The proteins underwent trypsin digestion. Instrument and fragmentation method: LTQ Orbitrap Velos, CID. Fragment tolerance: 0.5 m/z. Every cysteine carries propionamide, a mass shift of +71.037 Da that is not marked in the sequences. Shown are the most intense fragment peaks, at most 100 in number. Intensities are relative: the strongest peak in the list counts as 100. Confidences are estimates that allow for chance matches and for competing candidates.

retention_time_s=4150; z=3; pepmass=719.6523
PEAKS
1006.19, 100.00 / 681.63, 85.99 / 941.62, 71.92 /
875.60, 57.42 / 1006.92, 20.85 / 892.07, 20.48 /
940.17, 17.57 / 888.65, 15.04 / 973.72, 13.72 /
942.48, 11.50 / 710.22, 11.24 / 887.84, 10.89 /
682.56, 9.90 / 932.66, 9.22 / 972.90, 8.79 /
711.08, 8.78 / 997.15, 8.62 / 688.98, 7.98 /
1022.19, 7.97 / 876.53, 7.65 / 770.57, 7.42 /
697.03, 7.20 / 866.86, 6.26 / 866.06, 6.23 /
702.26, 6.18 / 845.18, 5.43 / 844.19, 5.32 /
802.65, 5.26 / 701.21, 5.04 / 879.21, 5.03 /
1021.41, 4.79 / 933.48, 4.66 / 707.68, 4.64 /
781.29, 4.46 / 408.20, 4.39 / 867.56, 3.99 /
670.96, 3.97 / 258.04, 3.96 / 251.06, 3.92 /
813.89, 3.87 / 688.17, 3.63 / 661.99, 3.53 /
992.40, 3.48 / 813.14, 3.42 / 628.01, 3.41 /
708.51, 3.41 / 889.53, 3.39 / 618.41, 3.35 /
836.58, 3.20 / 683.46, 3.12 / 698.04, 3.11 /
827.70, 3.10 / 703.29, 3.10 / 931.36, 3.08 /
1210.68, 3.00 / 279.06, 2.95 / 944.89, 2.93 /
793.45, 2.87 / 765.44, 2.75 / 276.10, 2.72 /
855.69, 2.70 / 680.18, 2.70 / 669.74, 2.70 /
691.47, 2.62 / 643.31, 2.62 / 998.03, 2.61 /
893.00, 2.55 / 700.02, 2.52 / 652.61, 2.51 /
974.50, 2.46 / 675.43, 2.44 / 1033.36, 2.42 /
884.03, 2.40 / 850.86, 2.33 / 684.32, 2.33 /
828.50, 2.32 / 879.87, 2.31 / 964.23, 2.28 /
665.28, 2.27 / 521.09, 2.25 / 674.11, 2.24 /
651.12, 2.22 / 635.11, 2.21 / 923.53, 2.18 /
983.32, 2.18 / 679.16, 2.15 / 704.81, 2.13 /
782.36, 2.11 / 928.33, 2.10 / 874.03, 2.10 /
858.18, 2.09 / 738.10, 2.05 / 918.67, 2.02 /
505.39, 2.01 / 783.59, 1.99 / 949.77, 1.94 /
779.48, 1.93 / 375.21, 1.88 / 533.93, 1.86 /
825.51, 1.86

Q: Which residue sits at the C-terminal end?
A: Q, glutamine.

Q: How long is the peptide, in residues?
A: 17 residues in total.

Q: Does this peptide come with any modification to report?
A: No, there is none to report.

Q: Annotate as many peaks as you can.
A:
  251.06 a2+
  276.10 y2+
  279.06 b2+
  375.21 y3+
  408.20 b3+
  765.44 y6+
  781.29 b6+
  782.36 b6+ 13C
  875.60 y14++
  892.07 b14++
  932.66 b15-H2O++
  940.17 y15++
  941.62 b15++
  997.15 b16-H2O++
  1006.19 b16++

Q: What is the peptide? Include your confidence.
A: DYEPLYHPDYVFDQVEQ [99%]

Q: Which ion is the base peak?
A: The signal at m/z 1006.19 is annotated b16++: the first 16 residues (DYEPLYHPDYVFDQVE), charge 2+.